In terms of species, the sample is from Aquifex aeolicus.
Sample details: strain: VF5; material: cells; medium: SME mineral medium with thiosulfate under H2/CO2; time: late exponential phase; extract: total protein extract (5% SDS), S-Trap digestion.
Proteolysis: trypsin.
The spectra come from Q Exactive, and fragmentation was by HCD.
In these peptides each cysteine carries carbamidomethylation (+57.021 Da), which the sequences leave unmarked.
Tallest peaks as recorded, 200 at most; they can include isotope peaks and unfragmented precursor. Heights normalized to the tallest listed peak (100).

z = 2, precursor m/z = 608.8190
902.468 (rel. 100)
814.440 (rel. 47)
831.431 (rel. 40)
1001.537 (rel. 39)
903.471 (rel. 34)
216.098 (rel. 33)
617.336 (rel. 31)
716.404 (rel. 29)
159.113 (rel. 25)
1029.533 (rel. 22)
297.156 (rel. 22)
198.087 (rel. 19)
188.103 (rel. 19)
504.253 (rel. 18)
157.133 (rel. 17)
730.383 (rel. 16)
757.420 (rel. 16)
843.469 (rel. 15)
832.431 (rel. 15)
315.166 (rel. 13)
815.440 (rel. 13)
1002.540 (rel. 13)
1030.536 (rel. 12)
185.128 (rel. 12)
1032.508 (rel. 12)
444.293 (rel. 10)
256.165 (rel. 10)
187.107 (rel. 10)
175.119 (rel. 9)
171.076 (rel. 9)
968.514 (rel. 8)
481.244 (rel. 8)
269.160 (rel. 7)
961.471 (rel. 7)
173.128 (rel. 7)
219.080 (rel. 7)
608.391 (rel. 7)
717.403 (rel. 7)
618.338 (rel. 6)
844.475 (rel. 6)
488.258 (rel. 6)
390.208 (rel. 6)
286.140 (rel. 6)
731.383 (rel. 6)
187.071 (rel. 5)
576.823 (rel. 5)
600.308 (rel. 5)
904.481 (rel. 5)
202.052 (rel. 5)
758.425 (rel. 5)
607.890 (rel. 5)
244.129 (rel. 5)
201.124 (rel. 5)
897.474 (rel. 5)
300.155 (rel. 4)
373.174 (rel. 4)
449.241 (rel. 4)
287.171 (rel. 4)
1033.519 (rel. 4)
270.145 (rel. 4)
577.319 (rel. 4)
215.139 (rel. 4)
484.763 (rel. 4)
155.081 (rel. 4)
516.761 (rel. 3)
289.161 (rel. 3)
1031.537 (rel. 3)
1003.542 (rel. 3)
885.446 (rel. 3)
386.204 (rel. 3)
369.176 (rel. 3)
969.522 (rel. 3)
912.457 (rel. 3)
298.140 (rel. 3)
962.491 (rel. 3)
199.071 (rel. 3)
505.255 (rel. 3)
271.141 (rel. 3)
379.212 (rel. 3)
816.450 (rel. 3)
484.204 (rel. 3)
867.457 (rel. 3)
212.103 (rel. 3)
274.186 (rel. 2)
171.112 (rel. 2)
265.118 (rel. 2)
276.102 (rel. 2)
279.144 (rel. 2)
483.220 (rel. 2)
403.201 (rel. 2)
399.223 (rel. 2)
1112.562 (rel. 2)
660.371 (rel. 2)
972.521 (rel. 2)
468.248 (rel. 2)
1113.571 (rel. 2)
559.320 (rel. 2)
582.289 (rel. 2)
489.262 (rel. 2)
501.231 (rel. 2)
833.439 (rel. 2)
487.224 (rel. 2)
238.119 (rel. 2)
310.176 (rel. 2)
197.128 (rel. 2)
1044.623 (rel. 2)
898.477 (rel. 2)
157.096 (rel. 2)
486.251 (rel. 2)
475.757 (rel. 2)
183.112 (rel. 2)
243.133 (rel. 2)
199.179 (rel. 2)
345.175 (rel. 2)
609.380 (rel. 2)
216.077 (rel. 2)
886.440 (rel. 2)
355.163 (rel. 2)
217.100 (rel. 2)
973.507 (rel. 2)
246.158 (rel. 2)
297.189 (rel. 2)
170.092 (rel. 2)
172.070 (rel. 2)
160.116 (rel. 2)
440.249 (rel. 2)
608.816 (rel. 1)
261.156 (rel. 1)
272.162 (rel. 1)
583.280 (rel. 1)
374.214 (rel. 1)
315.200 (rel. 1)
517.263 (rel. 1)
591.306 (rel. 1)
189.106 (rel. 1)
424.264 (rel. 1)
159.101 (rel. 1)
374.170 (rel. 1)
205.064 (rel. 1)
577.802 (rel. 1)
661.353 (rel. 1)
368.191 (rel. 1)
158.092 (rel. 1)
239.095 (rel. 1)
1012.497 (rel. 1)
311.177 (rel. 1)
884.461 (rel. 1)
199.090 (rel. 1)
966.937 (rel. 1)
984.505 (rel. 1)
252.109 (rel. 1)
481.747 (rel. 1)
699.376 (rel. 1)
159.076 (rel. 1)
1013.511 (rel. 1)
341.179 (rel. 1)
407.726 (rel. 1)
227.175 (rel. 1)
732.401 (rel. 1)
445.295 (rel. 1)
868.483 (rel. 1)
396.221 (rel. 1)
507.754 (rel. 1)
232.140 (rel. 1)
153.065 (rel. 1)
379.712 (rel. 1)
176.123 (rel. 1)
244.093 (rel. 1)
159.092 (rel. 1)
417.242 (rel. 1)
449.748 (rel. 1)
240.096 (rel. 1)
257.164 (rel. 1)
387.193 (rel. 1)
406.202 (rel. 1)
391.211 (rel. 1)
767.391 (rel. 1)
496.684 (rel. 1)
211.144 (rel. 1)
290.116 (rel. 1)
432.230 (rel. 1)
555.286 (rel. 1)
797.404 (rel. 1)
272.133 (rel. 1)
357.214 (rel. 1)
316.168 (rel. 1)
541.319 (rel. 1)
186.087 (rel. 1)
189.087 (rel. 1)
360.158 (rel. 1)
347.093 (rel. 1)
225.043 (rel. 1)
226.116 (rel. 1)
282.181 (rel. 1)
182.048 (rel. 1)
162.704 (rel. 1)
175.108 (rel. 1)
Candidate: NTVADVLNTGGR (very strong, 99%)
Elemental formula: C49H85N17O19; Calculated monoisotopic mass: 1215.6208 Da; Error: +2.2 ppm; Backbone bonds with an ion: 10 of 11; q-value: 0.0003; Source protein: Probable cytosol aminopeptidase (pepA, O67868); Position in protein: 420-431; Organism: Aquifex aeolicus; Observed mass: 1215.623 Da; Order not fixed by the main ion series: N1-T2
Fragment ions: 175.119: y1+, 232.140: y2+, 289.161: y3+, 390.208: y4+, 504.253: y5+, 617.336: y6+, 716.404: y7+, 831.431: y8+, 902.468: y9+, 1001.537: y10+, 216.098: b2+, 315.166: b3+, 386.204: b4+, 501.231: b5+, 158.092: y1-NH3+, 272.133: y3-NH3+, 487.224: y5-NH3+, 699.376: y7-NH3+, 884.461: y9-H2O+, 885.446: y9-NH3+, 984.505: y10-NH3+, 198.087: b2-H2O+, 199.071: b2-NH3+, 297.156: b3-H2O+, 298.140: b3-NH3+, 368.191: b4-H2O+, 369.176: b4-NH3+, 483.220: b5-H2O+, 484.204: b5-NH3+, 582.289: b6-H2O+, 188.103: a2+, 287.171: a3+, 608.816: p++, 159.076: TG internal, 171.112: VA internal, 173.128: TV-CO internal, 183.112: TV-H2O internal, 187.071: AD internal, 201.124: TV internal, 272.162: TVA internal, 286.140: VAD internal, 399.223: ADVL internal, 176.123: y1+ M+1, 189.106: a2+ M+1, 199.090: b2-H2O+ M+1, 217.100: b2+ M+1, 316.168: b3+ M+1, 391.211: y4+ M+1, 505.255: y5+ M+1, 618.338: y6+ M+1, 717.403: y7+ M+1, 832.431: y8+ M+1, 833.439: y8+ M+2, 903.471: y9+ M+1, 904.481: y9+ M+2, 1002.540: y10+ M+1, 1003.542: y10+ M+2
Likely co-fragmented peptide: SVGELLENQAR (2+), giving 187.107: b2+, 244.129: b3+, 246.158: y2+, 373.174: b4+, 374.214: y3+, 488.258: y4+, 730.383: y6+, 843.469: y7+, 1029.533: y9+